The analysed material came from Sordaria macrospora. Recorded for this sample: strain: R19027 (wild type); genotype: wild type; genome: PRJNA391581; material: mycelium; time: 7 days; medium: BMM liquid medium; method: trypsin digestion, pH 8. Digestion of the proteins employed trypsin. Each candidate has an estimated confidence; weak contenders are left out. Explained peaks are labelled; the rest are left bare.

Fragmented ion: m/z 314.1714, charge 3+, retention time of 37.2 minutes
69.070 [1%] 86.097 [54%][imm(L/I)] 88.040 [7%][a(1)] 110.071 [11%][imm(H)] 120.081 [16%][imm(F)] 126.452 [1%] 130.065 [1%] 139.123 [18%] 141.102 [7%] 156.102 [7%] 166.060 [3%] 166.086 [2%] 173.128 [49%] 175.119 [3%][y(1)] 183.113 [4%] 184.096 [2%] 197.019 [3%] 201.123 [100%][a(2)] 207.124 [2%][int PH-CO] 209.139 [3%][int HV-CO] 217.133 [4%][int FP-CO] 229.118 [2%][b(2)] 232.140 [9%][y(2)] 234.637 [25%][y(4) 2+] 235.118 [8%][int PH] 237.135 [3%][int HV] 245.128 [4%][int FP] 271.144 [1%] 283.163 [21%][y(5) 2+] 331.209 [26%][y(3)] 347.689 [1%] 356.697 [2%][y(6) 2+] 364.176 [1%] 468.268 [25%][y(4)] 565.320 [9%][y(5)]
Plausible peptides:
- DIFPHVGR [0.99]
Theoretical neutral mass: 939.4926 Da | Error: -0.3 ppm | Explained intensity: 77% | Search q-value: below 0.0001 | Order taken from the database: D1-I2